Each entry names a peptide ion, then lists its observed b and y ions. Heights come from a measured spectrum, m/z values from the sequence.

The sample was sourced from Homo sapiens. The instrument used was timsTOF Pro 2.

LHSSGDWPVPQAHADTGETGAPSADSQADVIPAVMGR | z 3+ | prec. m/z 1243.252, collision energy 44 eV
    597.263 ... 91% (b6)
    630.339 ... 94% (y6)
    743.423 ... 77% (y7)
    783.342 ... 100% (b7)
    921.954 ... 100% (y19++)
    979.463 ... 61% (b9)
    1156.614 ... 54% (y11)
    1473.207 ... 44% (y30++)

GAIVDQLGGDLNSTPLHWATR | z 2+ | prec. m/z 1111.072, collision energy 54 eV
    347.204 ... 100% (y3)
    456.245 ... 66% (b5)
    533.283 ... 37% (y4)
    584.304 ... 39% (b6)
    670.342 ... 68% (y5)
    697.388 ... 26% (b7)
    754.409 ... 57% (b8)
    880.479 ... 34% (y7)
    926.458 ... 37% (b10)
    1039.542 ... 30% (b11)
    1068.558 ... 60% (y9)
    1295.686 ... 27% (y11)
    1467.734 ... 80% (y13)
    1524.755 ... 23% (y14)
    1637.839 ... 34% (y15)

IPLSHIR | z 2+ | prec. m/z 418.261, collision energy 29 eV
    211.144 ... 9% (b2)
    288.203 ... 11% (y2)
    324.228 ... 22% (b3)
    512.294 ... 100% (y4)
    548.319 ... 21% (b5)
    625.378 ... 31% (y5)
    661.403 ... 10% (b6)
    722.431 ... 22% (y6)

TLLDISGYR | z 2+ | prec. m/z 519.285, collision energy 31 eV
    482.236 ... 47% (y4)
    595.320 ... 41% (y5)
    710.347 ... 65% (y6)
    823.431 ... 100% (y7)
    936.515 ... 75% (y8)

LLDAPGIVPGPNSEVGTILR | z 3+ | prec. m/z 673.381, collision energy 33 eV
    342.202 ... 42% (b3)
    543.301 ... 23% (y10++)
    559.356 ... 29% (y5)
    567.314 ... 27% (b6)
    620.338 ... 76% (y12++)
    658.425 ... 60% (y6)
    669.872 ... 50% (y13++)
    779.466 ... 100% (b8)
    787.467 ... 23% (y7)
    874.499 ... 38% (y8)
    876.519 ... 4% (b9)
    988.542 ... 30% (y9)
    1239.669 ... 27% (y12)